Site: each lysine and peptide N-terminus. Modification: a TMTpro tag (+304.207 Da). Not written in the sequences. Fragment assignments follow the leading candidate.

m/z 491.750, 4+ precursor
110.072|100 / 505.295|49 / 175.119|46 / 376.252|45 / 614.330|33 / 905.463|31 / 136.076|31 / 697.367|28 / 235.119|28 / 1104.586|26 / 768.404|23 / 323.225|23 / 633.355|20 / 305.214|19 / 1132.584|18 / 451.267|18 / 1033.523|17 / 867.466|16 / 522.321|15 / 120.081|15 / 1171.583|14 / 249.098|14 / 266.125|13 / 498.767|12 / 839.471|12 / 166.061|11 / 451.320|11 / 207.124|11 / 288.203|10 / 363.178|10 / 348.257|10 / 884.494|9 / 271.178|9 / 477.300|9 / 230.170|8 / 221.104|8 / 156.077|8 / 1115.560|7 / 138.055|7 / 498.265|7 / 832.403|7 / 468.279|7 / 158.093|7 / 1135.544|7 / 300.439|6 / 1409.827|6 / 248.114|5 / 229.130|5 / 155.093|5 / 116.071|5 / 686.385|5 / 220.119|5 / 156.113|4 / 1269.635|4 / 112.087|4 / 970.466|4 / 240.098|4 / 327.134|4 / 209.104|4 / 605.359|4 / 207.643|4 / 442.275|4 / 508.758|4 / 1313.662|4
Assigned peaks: 175.12 y1, 288.20 y2, 451.27 y3, 614.33 y4, 832.40 y6, 376.25 b1, 505.30 b2, 633.36 b3, 867.47 b5, 498.27 b6^2, 1132.58 b7, 158.09 y1-NH3, 271.18 y2-NH3, 697.37 y5-CH4SO, 768.40 y6-CH4SO, 905.46 y7-CH4SO, 1033.52 y8-CH4SO, 1115.56 b7-NH3, 348.26 a1, 477.30 a2, 605.36 a3, 839.47 a5, 1104.59 a7, 207.12 int PH-CO, 209.10 int HA, 235.12 int PH, 266.13 int HQ, 327.13 int YY, 363.18 int QPH, 110.07 imm(H), 112.09 imm(R-NH3), 136.08 imm(Y), 305.21 cleaved tag
Sequence: AEQPHQHAM(ox)YYLR (confident)
Matched intensity: 74%; Bonds covered: 10 of 12; Residues whose order the peaks leave open: P4-H5, A8-M9

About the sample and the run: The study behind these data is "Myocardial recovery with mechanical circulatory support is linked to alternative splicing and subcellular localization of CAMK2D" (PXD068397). The sample was obtained from Homo sapiens. Cleavage enzyme: trypsin. The peptides were measured on Q Exactive HF-X. Fragment m/z values are singly charged equivalents where a charge could be assigned, and as recorded otherwise.